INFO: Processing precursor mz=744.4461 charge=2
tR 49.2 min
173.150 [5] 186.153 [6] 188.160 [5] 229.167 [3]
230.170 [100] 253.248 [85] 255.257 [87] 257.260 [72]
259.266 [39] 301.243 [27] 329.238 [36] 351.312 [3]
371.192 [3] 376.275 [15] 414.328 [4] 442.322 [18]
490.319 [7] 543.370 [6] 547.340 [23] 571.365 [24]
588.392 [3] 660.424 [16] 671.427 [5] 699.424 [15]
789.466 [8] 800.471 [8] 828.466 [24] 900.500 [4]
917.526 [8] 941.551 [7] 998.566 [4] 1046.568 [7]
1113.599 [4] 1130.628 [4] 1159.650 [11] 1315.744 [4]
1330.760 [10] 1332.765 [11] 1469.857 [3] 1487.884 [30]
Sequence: [TMT6plex]-VLEQELGNK[TMT6plex], 99%
Modifications: a TMT 6/10/11-plex tag on the N-terminus and a TMT 6/10/11-plex tag on K9 | Error: +1.0 ppm | Explained intensity: 54% | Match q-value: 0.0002 | Observed mass: 1486.878 Da | Residues whose order the peaks leave open: none
Annotation: 230.170 (intact tag), 301.243 (a1), 329.238 (b1), 371.192 (LEQ internal), 376.275 (y1), 414.328 (a2), 442.322 (b2), 490.319 (y2), 543.370 (a3), 547.340 (y3), 571.365 (b3), 660.424 (y4), 671.427 (a4), 699.424 (b4), 789.466 (y5), 800.471 (a5), 828.466 (b5), 900.500 (y6-17), 917.526 (y6), 941.551 (b6), 998.566 (b7), 1046.568 (y7), 1159.650 (y8), 1487.884 (prec)

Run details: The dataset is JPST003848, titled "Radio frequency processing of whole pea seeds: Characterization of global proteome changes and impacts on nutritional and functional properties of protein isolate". Species sampled: Lathyrus oleraceus subsp. oleraceus. The sample: material: seed protein isolate. Digestion was done with trypsin. Acquisition instrument: Q Exactive.